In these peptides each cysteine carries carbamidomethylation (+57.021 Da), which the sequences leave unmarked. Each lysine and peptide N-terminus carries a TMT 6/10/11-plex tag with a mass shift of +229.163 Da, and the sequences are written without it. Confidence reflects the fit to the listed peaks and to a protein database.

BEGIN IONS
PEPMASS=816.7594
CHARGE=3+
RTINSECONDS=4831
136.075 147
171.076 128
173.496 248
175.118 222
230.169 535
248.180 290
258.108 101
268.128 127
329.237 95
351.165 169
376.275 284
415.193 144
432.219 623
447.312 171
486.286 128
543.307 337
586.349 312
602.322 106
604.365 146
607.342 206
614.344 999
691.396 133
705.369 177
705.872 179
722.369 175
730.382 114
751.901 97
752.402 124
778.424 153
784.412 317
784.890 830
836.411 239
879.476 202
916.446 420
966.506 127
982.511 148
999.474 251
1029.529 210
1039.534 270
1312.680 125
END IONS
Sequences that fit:
1. GAQGAP[Oxidation]GPTGPP[Oxidation]GLIGEQGIP[Oxidation]GSR	medium
Explained peaks:
614.344  b5+
432.219  y4+
230.169  cleaved tag
916.446  y9+
543.307  b4+
784.412  b7+
586.349  a5+
1039.534  b10+
175.118  y1+
1029.529  y10+
705.872  y14++ isotope
705.369  y14++
982.511  b9+
415.193  y4-NH3+
171.076  internal P[Oxidation]G
486.286  b3+
268.128  internal P[Oxidation]GP
1312.680  y13+
730.382  y7+
602.322  y6+
258.108  internal EQ

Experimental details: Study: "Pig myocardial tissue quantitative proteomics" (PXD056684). In terms of species, the sample is from Sus scrofa domesticus. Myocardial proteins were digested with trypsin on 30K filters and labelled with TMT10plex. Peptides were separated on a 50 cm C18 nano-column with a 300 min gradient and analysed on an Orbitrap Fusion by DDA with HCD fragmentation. Protease for the digest: trypsin. How were the spectra acquired? On Orbitrap Fusion, using HCD.